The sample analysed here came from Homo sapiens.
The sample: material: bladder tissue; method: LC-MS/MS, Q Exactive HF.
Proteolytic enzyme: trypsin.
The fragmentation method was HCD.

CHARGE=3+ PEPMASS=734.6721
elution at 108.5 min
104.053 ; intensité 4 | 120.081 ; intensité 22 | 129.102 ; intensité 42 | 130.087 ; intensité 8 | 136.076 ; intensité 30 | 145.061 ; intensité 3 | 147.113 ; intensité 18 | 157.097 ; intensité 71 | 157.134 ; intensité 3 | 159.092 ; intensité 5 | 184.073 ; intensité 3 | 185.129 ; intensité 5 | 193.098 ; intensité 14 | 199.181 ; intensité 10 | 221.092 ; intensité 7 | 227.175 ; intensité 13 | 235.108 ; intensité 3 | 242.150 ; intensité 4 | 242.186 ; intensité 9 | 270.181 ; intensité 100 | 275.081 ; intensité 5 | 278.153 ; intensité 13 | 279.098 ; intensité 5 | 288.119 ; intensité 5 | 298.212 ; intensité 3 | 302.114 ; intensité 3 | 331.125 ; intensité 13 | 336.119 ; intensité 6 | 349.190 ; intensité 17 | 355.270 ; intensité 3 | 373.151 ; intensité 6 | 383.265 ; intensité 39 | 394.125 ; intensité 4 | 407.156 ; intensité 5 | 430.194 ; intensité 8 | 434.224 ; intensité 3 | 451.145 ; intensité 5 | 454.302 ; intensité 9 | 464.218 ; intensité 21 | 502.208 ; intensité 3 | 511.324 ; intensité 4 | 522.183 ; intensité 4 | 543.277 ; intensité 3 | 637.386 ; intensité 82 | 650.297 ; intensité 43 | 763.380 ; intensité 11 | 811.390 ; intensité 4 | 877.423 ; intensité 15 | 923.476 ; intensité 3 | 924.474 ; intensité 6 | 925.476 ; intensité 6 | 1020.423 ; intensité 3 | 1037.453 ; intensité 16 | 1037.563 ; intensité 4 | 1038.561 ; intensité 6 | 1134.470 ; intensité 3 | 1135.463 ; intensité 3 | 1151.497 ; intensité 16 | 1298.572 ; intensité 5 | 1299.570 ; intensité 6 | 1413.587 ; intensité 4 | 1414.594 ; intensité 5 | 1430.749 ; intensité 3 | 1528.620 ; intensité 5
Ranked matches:
1. (carb)-LLLAGYDDFNC(cam)NIWDAMK | 99%
Modified residues: carbamylation on the N-terminus and carbamidomethylation on C11
Calculated monoisotopic mass: 2200.9922 Da
Share of listed intensity explained: 80%
Protein: Guanine nucleotide-binding protein G(I)/G(S)/G(T) subunit beta-2 (GNB2, P62879)
Position in protein: 284-301
Protein's organism: Homo sapiens
Observed mass: 2200.994 Da
Residues the ladder does not order: none
Explained peaks: immonium M at 104.053; immonium F at 120.081; a(1)+ at 129.102; y(1)-NH3+ at 130.087; immonium Y at 136.076; y(1)+ at 147.113; b(1)+ at 157.097; internal-LA-CO at 157.134; immonium W at 159.092; internal-LA at 185.129; internal-GY-CO at 193.098; internal-LL-CO at 199.181; internal-GY at 221.092; internal-LL at 227.175; internal-LAG at 242.150; a(2)+ at 242.186; b(2)+ at 270.181; internal-NC(cam) at 275.081; y(2)+ at 278.153; internal-YD at 279.098; internal-LLA at 298.212; internal-WD at 302.114; internal-GYD at 336.119; y(3)+ at 349.190; a(3)+ at 355.270; internal-WDA at 373.151; b(3)+ at 383.265; internal-YDD at 394.125; internal-AGYD at 407.156; internal-GYDD at 451.145; b(4)+ at 454.302; y(4)+ at 464.218; internal-NC(cam)NI at 502.208; b(5)+ at 511.324; y(5)+ at 650.297; y(6)+ at 763.380; y(7)+ at 877.423; y(8)-NH3+ at 1020.423; y(8)+ at 1037.453; y(9)-NH3+ at 1134.470; y(9)+ at 1151.497; y(10)+ at 1298.572; y(10)+ 13C at 1299.570; y(11)+ at 1413.587; y(11)+ 13C at 1414.594; y(12)+ at 1528.620